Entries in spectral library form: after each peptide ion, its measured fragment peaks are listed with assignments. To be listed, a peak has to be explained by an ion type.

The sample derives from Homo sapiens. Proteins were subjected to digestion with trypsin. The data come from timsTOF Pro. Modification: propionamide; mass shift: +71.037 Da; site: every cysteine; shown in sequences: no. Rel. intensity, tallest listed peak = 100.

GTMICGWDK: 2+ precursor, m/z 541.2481
* 679.287 -> I=100 <y5>
* 792.371 -> I=59 <y6>
* 505.240 -> I=37 <y4>
* 923.411 -> I=26 <y7>
* 533.181 -> I=12 <internal-CGWD>
* 448.222 -> I=7 <y3>
* 532.240 -> I=5 <p-H2O++>
* 418.153 -> I=5 <internal-CGW>
* 272.108 -> I=5 <b3-H2O>
* 345.159 -> I=4 <internal-ICG>
* 262.140 -> I=2 <y2>
Assignment confidence: 99%

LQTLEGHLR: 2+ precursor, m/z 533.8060
* 825.457 -> I=100 <y7>
* 724.409 -> I=34 <y6>
* 611.326 -> I=30 <y5>
* 482.279 -> I=28 <y4>
* 936.498 -> I=11 <y8-NH3>
* 468.258 -> I=9 <y8-H2O++>
* 468.748 -> I=8 <y8-NH3++>
* 807.450 -> I=8 <y7-H2O>
* 242.150 -> I=7 <b2>
* 953.509 -> I=5 <y8>
* 808.440 -> I=4 <y7-NH3>
* 524.806 -> I=4 <p-H2O++>
* 593.321 -> I=4 <y5-H2O>
* 594.302 -> I=4 <y5-NH3>
* 585.318 -> I=4 <b5>
* 297.166 -> I=3 <y5-H2O++>
* 465.252 -> I=3 <y4-NH3>
Assignment confidence: 99%

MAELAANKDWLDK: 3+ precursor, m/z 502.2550
* 676.332 -> I=100 <y5>
* 989.503 -> I=86 <y8>
* 1060.535 -> I=76 <y9>
* 918.465 -> I=74 <y7>
* 659.315 -> I=74 <y5-NH3>
* 530.774 -> I=63 <y9++>
* 561.309 -> I=38 <y4>
* 522.259 -> I=35 <y9-NH3++>
* 642.835 -> I=29 <y11-H2O++>
* 687.362 -> I=28 <y12++>
* 1173.623 -> I=23 <y10>
* 394.205 -> I=22 <y6-NH3++>
* 262.144 -> I=22 <y2>
* 804.432 -> I=22 <y6>
Assignment confidence: 99%